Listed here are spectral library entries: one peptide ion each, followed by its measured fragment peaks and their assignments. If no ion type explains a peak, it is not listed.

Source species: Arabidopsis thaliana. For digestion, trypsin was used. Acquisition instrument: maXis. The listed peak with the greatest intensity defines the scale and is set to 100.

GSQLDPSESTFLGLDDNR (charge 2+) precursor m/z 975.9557
1565.704(26) "y(14)" | 1450.682(100) "y(13)" | 1353.633(9) "y(12)" | 1266.607(6) "y(11)" | 1262.590(19) "b(12)" | 1137.544(15) "y(10)"
1131.500(7) "b(11)-H2O" | 966.950(18) "parent-H2O 2+" | 949.468(8) "y(8)" | 901.395(7) "b(9)" | 814.357(17) "b(8)" | 802.400(19) "y(7)"
725.845(28) "y(13) 2+" | 689.323(50) "y(6)" | 632.297(12) "y(5)" | 519.220(10) "y(4)" | 501.231(67) "b(5)" | 483.215(19) "b(5)-H2O"
386.207(20) "b(4)" | 357.177(8) "internal QLD" | 273.118(10) "b(3)" | 261.159(8) "internal FL" | 255.107(8) "b(3)-H2O"
Match confidence: 99%

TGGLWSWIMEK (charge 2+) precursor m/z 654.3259
979.466(31) "y(7)" | 793.390(100) "y(6)" | 770.359(18) "b(7)-H2O" | 706.355(38) "y(5)" | 573.284(12) "internal LWSW" | 520.278(32) "y(4)"
481.237(39) "y(7)-H2O 2+" | 414.212(16) "internal GGLW" | 407.197(25) "y(3)" | 388.192(12) "y(6)-H2O 2+" | 276.156(11) "y(2)" | 258.144(11) "y(2)-H2O"
216.098(28) "b(3)"
Match confidence: 99%

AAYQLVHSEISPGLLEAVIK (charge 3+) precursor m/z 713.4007
1199.606(26) "b(11)" | 1181.593(22) "b(11)-H2O" | 1112.568(21) "b(10)" | 1026.621(23) "y(10)" | 999.489(35) "b(9)" | 982.480(5) "b(9)-NH3"
971.499(6) "a(9)" | 939.586(70) "y(9)" | 917.024(6) "y(17) 2+" | 842.541(29) "y(8)" | 783.404(10) "b(7)" | 672.427(24) "y(6)"
646.351(6) "b(6)" | 600.307(7) "b(11) 2+" | 591.310(6) "b(11)-H2O 2+" | 559.340(15) "y(5)" | 556.787(5) "b(10) 2+" | 547.291(10) "b(5)"
513.814(16) "y(10) 2+" | 500.244(8) "b(9) 2+" | 470.297(100) "y(9) 2+" | 434.204(5) "b(4)" | 306.141(7) "b(3)"
Match confidence: 99%